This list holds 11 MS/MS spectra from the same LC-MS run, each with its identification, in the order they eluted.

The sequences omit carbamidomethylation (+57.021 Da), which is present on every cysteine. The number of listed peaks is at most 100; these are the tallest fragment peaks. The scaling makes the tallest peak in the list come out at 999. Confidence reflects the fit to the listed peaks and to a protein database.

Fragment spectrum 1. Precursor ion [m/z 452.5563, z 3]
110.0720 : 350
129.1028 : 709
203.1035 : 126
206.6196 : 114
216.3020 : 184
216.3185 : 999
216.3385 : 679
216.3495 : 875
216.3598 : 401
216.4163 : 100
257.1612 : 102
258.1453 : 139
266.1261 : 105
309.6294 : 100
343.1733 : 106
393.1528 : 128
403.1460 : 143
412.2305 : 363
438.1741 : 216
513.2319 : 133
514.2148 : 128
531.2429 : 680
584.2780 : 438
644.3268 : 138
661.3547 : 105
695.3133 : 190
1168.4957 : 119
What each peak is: 412.2305 is y3 +HQK, 206.6196 is y3++, 584.2780 is y5 +GD, 531.2429 is b5, 266.1261 is b5++, 644.3268 is b6 +L, 129.1028 is y1-H2O, 257.1612 is y2-H2O, 258.1453 is y2-NH3, 695.3133 is y6-NH3, 513.2319 is b5-H2O, 514.2148 is b5-NH3, 403.1460 is internal TEGD, 438.1741 is internal QGDH, 110.0720 is Imm-H
Matches:
- KTEGDLQGDHQK (90%)
Source protein: Complex I intermediate-associated protein 30, mitochondrial (NDUFAF1, Q9Y375)
Precursor neutral mass: 1354.647 Da

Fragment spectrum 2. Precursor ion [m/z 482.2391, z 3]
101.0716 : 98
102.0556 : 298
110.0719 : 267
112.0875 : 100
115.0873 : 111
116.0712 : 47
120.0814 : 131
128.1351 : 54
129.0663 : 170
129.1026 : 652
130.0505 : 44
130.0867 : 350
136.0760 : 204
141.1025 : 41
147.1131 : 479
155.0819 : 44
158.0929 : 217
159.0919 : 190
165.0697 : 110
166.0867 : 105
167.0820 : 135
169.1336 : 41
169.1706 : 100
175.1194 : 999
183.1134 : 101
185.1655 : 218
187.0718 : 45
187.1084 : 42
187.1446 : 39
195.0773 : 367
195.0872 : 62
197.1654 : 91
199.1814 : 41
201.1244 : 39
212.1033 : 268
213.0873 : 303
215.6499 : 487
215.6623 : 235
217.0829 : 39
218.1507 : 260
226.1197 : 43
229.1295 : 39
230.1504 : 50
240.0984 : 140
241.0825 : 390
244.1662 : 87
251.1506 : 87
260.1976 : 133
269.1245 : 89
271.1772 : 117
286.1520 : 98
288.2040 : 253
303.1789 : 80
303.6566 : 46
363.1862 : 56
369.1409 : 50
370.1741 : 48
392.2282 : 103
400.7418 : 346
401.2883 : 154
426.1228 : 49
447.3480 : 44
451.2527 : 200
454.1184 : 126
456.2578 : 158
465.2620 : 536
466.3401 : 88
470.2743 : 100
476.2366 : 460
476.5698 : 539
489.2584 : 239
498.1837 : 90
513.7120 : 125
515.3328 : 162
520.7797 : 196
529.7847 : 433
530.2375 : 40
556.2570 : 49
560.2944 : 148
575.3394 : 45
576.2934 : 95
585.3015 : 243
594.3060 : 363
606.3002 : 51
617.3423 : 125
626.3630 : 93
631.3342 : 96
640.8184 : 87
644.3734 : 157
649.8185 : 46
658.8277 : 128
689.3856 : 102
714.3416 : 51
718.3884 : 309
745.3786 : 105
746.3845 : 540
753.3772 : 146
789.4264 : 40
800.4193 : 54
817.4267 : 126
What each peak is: 175.1194 is y1 +R, 288.2040 is y2 +L, 401.2883 is y3 +L, 515.3328 is y4 +N, 644.3734 is y5 +E, 400.7418 is y6++ +R, 465.2620 is y7++ +E, 529.7847 is y8++ +E, 594.3060 is y9++ +E, 658.8277 is y10++ +E, 158.0929 is y1-NH3, 271.1772 is y2-NH3, 626.3630 is y5-H2O, 392.2282 is y6-NH3++, 456.2578 is y7-H2O++, 520.7797 is y8-H2O++, 585.3015 is y9-H2O++, 649.8185 is y10-H2O++, 240.0984 is b2-H2O, 241.0825 is b2-NH3, 369.1409 is b3-H2O, 498.1837 is b4-H2O, 513.7120 is b8-H2O++, 101.0716 is a1, 476.2366 is prec-H2O+++, 476.5698 is prec-NH3+++, 102.0556 is Imm-E, 112.0875 is Imm-R-NH3
Matches:
- QEEEERENLLR (99%)
Precursor neutral mass: 1443.695 Da

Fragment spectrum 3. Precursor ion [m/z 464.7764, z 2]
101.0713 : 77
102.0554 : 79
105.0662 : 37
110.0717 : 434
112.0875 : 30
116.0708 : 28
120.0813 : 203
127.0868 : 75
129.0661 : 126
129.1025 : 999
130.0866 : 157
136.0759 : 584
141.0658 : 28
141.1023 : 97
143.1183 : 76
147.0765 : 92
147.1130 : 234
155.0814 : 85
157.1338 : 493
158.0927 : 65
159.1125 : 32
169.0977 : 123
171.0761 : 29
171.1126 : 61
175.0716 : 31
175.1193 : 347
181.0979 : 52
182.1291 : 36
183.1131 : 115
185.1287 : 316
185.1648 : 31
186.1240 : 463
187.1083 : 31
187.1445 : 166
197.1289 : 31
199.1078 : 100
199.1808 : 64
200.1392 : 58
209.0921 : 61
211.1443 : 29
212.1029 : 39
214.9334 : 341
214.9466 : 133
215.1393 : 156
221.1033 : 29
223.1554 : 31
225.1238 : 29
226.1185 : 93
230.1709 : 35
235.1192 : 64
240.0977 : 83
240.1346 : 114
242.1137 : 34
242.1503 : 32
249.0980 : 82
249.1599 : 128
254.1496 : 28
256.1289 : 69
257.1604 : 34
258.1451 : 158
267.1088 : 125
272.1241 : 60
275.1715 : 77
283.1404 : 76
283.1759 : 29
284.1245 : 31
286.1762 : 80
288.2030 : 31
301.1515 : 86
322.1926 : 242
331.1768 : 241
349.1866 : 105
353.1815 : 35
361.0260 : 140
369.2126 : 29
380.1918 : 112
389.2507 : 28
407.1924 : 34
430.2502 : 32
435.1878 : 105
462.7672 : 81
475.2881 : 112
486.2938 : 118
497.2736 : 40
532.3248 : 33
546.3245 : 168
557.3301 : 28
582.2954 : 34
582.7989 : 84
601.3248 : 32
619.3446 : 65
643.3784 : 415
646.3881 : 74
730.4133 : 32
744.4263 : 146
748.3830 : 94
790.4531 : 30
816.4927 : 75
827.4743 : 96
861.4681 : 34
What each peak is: 147.1130 is y1 +K, 275.1715 is y2 +Q, 475.2881 is y4 +SL, 546.3245 is y5 +A, 643.3784 is y6 +P, 322.1926 is y6++, 744.4263 is y7 +T, 185.1287 is b2 +AL, 286.1762 is b3 +T, 129.1025 is y1-H2O, 130.0866 is y1-NH3, 257.1604 is y2-H2O, 258.1451 is y2-NH3, 157.1338 is a2, 256.1289 is internal PAS, 369.2126 is internal PASL, 497.2736 is internal PASLQ, 101.0713 is Imm-Q
Matches:
- ALTPASLQK (99%)
Source protein: Anaphase-promoting complex subunit 5 (ANAPC5, Q9UJX4)
Precursor neutral mass: 927.538 Da

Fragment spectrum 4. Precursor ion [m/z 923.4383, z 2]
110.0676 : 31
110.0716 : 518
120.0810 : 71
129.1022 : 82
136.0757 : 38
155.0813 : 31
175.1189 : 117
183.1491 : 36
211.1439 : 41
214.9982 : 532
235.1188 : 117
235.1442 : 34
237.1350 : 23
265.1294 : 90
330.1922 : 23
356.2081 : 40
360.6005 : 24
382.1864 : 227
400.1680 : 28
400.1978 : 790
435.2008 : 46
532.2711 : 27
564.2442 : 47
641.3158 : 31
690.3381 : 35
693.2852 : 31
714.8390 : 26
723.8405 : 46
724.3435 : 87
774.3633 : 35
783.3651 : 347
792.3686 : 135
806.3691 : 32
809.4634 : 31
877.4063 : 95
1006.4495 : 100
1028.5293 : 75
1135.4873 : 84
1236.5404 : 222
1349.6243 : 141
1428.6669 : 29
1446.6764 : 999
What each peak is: 175.1189 is y1 +R, 435.2008 is y3 +ME, 564.2442 is y4 +E, 693.2852 is y5 +E, 806.3691 is y6 +I, 877.4063 is y7 +A, 1006.4495 is y8 +E, 1135.4873 is y9 +E, 1236.5404 is y10 +T, 1349.6243 is y11 +L, 1446.6764 is y12 +P, 723.8405 is y12++, 792.3686 is y13++ +H, 400.1978 is b3 +YVH, 1428.6669 is y12-H2O, 714.8390 is y12-H2O++, 783.3651 is y13-H2O++, 382.1864 is b3-H2O, 235.1442 is a2, 183.1491 is internal PL-CO, 211.1439 is internal PL, 235.1188 is internal HP, 237.1350 is internal VH, 641.3158 is internal PLTEEA, 110.0716 is Imm-H, 136.0757 is Imm-Y
Matches:
- YVHPLTEEAIEEMER (99%)
Source protein: Ferrochelatase, mitochondrial (FECH, P22830)
Precursor neutral mass: 1844.862 Da

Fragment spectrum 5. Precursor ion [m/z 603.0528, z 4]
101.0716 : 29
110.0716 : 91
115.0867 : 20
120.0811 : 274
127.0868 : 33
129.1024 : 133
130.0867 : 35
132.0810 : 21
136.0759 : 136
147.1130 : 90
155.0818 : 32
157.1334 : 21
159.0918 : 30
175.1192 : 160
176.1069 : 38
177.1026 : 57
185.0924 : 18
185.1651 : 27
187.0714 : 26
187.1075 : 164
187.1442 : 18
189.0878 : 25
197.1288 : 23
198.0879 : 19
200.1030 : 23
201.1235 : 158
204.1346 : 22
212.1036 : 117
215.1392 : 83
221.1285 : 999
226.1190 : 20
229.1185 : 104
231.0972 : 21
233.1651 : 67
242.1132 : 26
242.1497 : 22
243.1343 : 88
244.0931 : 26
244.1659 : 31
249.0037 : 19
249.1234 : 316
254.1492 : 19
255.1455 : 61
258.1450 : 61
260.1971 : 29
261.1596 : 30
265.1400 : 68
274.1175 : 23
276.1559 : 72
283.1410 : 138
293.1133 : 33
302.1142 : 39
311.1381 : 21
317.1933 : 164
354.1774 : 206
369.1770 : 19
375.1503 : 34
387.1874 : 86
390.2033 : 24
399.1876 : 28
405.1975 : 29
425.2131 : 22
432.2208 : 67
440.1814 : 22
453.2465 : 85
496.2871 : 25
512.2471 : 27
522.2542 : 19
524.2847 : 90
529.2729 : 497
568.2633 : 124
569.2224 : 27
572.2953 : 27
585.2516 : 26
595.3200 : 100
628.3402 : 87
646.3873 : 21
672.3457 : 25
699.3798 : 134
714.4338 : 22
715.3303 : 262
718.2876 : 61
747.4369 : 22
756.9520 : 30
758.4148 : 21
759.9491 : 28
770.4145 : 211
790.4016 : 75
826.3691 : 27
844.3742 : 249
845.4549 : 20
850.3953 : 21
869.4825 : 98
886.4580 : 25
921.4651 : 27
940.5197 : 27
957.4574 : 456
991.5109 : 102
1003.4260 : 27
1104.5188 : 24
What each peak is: 175.1192 is y1 +R, 317.1933 is y3 +AA, 432.2208 is y4 +D, 529.2729 is y5 +P, 265.1400 is y5++, 628.3402 is y6 +V, 699.3798 is y7 +A, 770.4145 is y8 +A, 869.4825 is y9 +V, 940.5197 is y10 +A, 229.1185 is b2 +VE, 718.2876 is b7, 1003.4260 is b10 +LGD, 512.2471 is y5-NH3, 399.1876 is b4-H2O, 585.2516 is b6-H2O, 201.1235 is a2, 200.1030 is internal GAA, 212.1036 is internal PGG, 242.1497 is internal AAV, 244.0931 is internal GDA, 283.1410 is internal PGGA, 354.1774 is internal PGGAA, 375.1503 is internal STAD, 453.2465 is internal PGGAAV
Matches:
- VESTADDLGDALPGGAAVAAVPDAAR (90%)
Source protein: Ribosomal oxygenase 1 (RIOX1, Q9H6W3)
Precursor neutral mass: 2408.182 Da

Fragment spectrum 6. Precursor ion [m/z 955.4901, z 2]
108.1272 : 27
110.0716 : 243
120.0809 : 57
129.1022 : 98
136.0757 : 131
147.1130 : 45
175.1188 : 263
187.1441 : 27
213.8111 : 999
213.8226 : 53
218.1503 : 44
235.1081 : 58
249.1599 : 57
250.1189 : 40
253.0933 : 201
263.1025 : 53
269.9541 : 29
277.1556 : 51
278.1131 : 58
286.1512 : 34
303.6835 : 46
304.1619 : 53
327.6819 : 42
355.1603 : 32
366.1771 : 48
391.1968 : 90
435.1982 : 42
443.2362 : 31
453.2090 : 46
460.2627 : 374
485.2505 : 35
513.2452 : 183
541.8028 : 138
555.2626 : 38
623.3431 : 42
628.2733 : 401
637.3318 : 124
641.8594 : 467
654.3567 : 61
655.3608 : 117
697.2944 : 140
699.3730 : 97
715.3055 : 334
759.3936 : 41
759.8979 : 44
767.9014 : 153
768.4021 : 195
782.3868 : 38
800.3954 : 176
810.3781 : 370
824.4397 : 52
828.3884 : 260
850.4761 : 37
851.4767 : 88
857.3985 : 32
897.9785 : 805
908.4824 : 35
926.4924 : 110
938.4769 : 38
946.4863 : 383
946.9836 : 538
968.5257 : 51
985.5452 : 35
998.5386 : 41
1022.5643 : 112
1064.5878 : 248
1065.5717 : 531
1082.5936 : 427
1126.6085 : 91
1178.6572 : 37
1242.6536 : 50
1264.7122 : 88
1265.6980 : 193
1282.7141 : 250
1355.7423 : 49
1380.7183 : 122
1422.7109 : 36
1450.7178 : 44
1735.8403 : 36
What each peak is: 175.1188 is y1 +R, 304.1619 is y2 +E, 460.2627 is y3 +R, 985.5452 is y8, 1082.5936 is y9 +P, 541.8028 is y9++, 1282.7141 is y11 +SL, 641.8594 is y11++, 699.3730 is y12++ +D, 767.9014 is y13++ +H, 824.4397 is y14++ +I, 897.9785 is y15++ +F, 263.1025 is b2 +DF, 513.2452 is b4 +IH, 628.2733 is b5 +D, 715.3055 is b6 +S, 828.3884 is b7 +L, 1450.7178 is b13, 286.1512 is y2-H2O, 443.2362 is y3-NH3, 1064.5878 is y9-H2O, 1065.5717 is y9-NH3, 1178.6572 is y10-NH3, 1264.7122 is y11-H2O, 1380.7183 is y12-NH3, 759.3936 is y13-NH3++, 697.2944 is b6-H2O, 810.3781 is b7-H2O, 235.1081 is a2, 485.2505 is a4, 800.3954 is a7, 946.4863 is prec-H2O++, 946.9836 is prec-NH3++, 253.0933 is internal HD, 366.1771 is internal IHD, 453.2090 is internal IHDS, 623.3431 is internal PPVLTD, 110.0716 is Imm-H, 120.0809 is Imm-F, 759.8979 is y13-NH3++ iso1, 768.4021 is y13++ iso1
Matches:
- DFIHDSLPPVLTDRER (99%)
Source protein: Ribosomal oxygenase 1 (RIOX1, Q9H6W3)
Precursor neutral mass: 1908.966 Da

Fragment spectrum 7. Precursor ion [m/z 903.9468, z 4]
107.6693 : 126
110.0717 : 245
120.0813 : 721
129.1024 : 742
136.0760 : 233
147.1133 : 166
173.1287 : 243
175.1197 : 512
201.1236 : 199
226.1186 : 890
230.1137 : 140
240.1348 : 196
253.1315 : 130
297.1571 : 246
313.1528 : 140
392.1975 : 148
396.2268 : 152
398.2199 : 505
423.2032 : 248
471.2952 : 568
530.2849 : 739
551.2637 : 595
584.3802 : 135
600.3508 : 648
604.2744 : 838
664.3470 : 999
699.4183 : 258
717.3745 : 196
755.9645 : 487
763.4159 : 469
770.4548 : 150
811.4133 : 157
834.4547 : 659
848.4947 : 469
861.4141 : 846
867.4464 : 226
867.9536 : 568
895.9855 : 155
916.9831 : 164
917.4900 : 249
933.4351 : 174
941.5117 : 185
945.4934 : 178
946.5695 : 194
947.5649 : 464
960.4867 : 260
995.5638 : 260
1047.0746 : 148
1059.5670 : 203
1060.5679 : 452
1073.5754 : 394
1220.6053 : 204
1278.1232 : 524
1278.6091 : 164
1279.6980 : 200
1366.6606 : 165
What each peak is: 175.1197 is y1 +R, 423.2032 is y3 +TM(ox), 551.2637 is y4 +Q, 664.3470 is y5 +L, 763.4159 is y6 +V, 834.4547 is y7 +A, 1059.5670 is y9 +PQ, 530.2849 is y9++, 398.2199 is b3 +LFH, 941.5117 is b8, 867.4464 is b16++, 916.9831 is b17++ +V, 945.4934 is b18++ +G, 600.3508 is y5-CH4SO, 699.4183 is y6-CH4SO, 770.4548 is y7-CH4SO, 995.5638 is y9-CH4SO, 297.1571 is internal PQA, 396.2268 is internal PQAV, 110.0717 is Imm-H, 120.0813 is Imm-F, 917.4900 is b17++ iso1
Matches:
- LFHTLTVEASTHPDALVGTGFEDDPQAVLQTM(ox)R (90%)
Source protein: Sulfhydryl oxidase 2 (QSOX2, Q6ZRP7)
Precursor neutral mass: 3611.758 Da

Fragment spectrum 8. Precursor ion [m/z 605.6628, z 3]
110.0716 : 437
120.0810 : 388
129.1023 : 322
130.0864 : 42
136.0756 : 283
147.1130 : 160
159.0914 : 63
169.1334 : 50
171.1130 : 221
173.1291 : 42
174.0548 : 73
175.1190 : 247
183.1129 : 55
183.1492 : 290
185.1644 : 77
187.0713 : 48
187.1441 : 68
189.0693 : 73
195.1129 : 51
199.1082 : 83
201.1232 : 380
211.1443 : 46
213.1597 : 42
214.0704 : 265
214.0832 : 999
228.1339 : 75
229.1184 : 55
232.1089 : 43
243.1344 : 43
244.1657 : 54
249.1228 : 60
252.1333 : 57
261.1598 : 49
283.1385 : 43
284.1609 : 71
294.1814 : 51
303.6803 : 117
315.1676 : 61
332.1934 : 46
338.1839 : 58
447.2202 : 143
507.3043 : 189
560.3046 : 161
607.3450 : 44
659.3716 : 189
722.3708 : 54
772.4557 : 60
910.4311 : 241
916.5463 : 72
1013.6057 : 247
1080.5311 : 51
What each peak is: 147.1130 is y1 +K, 332.1934 is y3 +QG, 447.2202 is y4 +D, 560.3046 is y5 +L, 659.3716 is y6 +V, 772.4557 is y7 +I, 201.1232 is b2 +LS, 129.1023 is y1-H2O, 130.0864 is y1-NH3, 315.1676 is y3-NH3, 183.1129 is b2-H2O, 284.1609 is b3-H2O, 173.1291 is a2
Matches:
- LSTVVDADEIIVLDQGK (90%)
Source protein: Iron-sulfur clusters transporter ABCB7, mitochondrial (ABCB7, O75027)
Precursor neutral mass: 1813.967 Da

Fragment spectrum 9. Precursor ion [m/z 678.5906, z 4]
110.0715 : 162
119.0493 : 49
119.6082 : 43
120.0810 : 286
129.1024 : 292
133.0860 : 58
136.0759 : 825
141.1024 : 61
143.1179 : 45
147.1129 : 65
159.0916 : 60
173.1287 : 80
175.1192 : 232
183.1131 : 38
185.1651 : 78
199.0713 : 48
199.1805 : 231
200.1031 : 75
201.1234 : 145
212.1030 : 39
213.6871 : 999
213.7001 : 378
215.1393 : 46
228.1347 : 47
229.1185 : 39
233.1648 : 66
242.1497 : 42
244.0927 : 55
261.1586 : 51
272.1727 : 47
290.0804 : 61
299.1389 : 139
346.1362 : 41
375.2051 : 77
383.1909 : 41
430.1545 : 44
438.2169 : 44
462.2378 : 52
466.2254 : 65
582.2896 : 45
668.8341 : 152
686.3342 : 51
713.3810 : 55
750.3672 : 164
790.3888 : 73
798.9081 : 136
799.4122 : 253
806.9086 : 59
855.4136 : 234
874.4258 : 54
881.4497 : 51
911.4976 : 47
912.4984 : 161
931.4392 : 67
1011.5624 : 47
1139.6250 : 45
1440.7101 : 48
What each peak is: 147.1129 is y1 +K, 375.2051 is y3 +PM, 462.2378 is y4 +S, 686.3342 is y6 +SH, 799.4122 is y7 +L, 912.4984 is y8 +I, 1011.5624 is y9 +V, 1139.6250 is y10 +Q, 1440.7101 is y13 +DAD, 200.1031 is b2 +AQ, 713.3810 is b7, 129.1024 is y1-H2O, 582.2896 is b6-H2O, 110.0715 is Imm-H
Matches:
- AQELSALLGCEVDADQVILSHSPMK (90%)
Source protein: Haloacid dehalogenase-like hydrolase domain-containing 5 (HDHD5, Q9BXW7)
Precursor neutral mass: 2710.333 Da

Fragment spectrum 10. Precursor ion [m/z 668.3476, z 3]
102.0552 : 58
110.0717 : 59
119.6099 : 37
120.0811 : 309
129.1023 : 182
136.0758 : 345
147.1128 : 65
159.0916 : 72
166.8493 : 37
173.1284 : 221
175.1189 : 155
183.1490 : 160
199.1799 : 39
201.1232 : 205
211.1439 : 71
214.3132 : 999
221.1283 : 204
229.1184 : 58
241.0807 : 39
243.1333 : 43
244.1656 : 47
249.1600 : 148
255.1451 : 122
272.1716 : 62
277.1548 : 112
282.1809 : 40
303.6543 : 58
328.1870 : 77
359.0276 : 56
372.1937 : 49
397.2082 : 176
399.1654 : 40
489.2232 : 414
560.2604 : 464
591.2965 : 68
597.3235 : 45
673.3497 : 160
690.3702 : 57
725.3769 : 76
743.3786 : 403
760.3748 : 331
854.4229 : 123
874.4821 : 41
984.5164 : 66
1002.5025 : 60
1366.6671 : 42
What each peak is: 175.1189 is y1 +R, 272.1716 is y2 +P, 489.2232 is y4 +GC, 560.2604 is y5 +A, 1002.5025 is y9, 277.1548 is b2 +LY, 673.3497 is b6, 255.1451 is y2-NH3, 249.1600 is a2, 282.1809 is internal PLA, 397.2082 is internal PLAD, 597.3235 is internal PLADSL, 102.0552 is Imm-E, 136.0758 is Imm-Y
Matches:
- LYPLADSLQELSLAGCPR (90%)
Source protein: Distal membrane-arm assembly complex protein 2 (DMAC2, Q9NW81)
Precursor neutral mass: 2002.021 Da

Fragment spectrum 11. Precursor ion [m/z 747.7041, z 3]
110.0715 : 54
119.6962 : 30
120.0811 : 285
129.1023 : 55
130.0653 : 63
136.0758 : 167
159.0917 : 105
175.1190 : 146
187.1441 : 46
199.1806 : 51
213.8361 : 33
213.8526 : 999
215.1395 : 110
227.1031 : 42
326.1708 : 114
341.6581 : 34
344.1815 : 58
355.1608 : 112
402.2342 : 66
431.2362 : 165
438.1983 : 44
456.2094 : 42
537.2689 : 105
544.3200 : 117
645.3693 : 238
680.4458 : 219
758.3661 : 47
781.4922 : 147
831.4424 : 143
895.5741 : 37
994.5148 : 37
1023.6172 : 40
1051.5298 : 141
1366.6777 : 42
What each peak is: 175.1190 is y1 +R, 431.2362 is y4 +GQA, 544.3200 is y5 +I, 645.3693 is y6 +T, 831.4424 is y7 +W, 994.5148 is y8 +Y, 1051.5298 is y9 +G, 344.1815 is b3 +ELT, 326.1708 is b3-H2O, 215.1395 is a2, 227.1031 is internal PE, 355.1608 is internal PEQ, 456.2094 is internal PEQT, 120.0811 is Imm-F, 136.0758 is Imm-Y, 159.0917 is Imm-W
Matches:
- ELTLPEQTFMGYWTIGQAR (90%)
Source protein: von Willebrand factor A domain-containing protein 8 (VWA8, A3KMH1)
Precursor neutral mass: 2240.090 Da

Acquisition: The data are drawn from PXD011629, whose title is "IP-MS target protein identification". Cleaved with trypsin. The experiment used HCD for fragmentation.